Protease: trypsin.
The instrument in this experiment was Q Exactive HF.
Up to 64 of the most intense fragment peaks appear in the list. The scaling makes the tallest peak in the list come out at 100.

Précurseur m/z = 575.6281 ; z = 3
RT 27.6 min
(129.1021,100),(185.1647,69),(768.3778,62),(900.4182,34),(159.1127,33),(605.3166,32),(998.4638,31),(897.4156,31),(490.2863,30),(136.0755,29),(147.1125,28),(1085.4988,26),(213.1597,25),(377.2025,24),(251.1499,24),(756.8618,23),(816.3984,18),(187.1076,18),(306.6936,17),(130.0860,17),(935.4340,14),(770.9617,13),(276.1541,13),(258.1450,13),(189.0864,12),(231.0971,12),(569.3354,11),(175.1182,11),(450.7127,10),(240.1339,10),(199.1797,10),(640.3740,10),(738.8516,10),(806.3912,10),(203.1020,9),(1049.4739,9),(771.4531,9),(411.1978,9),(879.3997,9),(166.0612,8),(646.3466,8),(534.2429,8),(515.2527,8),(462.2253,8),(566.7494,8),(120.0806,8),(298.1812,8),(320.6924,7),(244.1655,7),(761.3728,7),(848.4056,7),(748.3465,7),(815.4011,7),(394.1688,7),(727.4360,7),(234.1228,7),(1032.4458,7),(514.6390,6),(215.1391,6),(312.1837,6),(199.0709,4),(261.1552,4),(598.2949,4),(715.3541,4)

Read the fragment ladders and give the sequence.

Precursor m/z = 575.6281, charge = 3+, neutral mass = 1723.862 Da.

y series, reading in from the C-terminus, initial value water plus a proton (19.018):
y1 147.1125: +128.0947 = K
y2 276.1541: +129.0416 = E
y3 377.2025: +101.0484 = T
y4 490.2863: +113.0838 = L/I
y5 605.3166: +115.0303 = D
y6 768.3778: +163.0612 = Y
y7 897.4156: +129.0378 = E
y8 998.4638: +101.0482 = T
y9 1085.4988: +87.0350 = S
Spacing between the final y ion and MH+: 639.37 = a gap of unknown composition

We read the b series from the N-terminus, starting from a proton (1.007):
b2 213.1597: +212.1524 = a gap that may be L/I + V (this step gives no order)
b? 569.3354: +356.1757 = a gap of unknown composition
b? 640.3740: +71.0386 = A

Result: <gap 212.1524><gap 356.1757>ASTEYDLTEK, incomplete where a mass is shown. L stands for leucine or isoleucine, which have the same mass.

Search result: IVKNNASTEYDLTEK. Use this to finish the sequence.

212.1524: IV, 212.152 by calculation
356.1757: KNN, 356.181 by calculation
The whole peptide comes to 1723.863 Da, against 1723.862 measured.

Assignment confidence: confident, 99%
Fragment ions: y1-H2O 129.1021, y1-NH3 130.0860, imm. Y 136.0755, y1 147.1125, a2 185.1647, int(ST) 189.0864, int(TE-CO) 203.1020, b2 213.1597, int(LT) 215.1391, int(TE) 231.0971, y2-H2O 258.1450, y2 276.1541, b6-NH3++ 312.1837, b6++ 320.6924, y3 377.2025, y4 490.2863, y9-H2O++ 534.2429, b5 569.3354, y5 605.3166, b6 640.3740, y13-NH3++ 748.3465, y13++ 756.8618, y6 768.3778, y14++ 806.3912, y7-H2O 879.3997, y7 897.4156, y8 998.4638, y9 1085.4988